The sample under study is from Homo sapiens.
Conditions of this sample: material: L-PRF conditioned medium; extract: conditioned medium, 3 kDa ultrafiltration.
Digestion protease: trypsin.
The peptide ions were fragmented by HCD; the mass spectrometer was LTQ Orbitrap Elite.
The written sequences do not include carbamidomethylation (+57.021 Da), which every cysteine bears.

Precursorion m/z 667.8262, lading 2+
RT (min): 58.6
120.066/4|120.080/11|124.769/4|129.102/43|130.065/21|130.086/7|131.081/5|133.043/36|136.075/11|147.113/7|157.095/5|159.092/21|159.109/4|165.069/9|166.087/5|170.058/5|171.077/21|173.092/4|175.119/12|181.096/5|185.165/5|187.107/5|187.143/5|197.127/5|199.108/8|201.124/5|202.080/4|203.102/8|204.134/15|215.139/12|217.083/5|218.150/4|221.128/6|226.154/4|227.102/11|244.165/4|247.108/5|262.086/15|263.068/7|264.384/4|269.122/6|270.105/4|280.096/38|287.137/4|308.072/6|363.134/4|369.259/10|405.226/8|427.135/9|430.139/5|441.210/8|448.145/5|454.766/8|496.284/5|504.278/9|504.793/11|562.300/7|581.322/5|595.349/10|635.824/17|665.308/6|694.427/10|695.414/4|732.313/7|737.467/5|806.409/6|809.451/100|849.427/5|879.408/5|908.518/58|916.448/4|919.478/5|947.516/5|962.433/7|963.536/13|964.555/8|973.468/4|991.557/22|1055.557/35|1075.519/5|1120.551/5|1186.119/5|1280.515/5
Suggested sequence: LVRPEVDVM(ox)CT
Estimated confidence: secure, 99%
Modifications: oxidation on M9 | Mass error: +0.6 ppm | Intensity explained: 44% | Backbone bonds with an ion: 7 of 10 | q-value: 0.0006 | Observed mass: 1333.638 Da | Peptide ends: one end was not made by the enzyme | Order taken from the database: L1-R3, P4-E5
Annotated peaks: 120.07 = y1; 133.04 = immonium C(cam); 185.17 = a2; 262.09 = y2-H2O; 280.10 = y2; 363.13 = y3-CH4SO; 369.26 = b3; 405.23 = b7^2; 427.14 = y3; 454.77 = b8^2; 595.35 = b5; 635.82 = precursor-CH4SO^2; 694.43 = b6; 809.45 = b7; 908.52 = b8; 991.56 = b9-CH4SO; 1055.56 = b9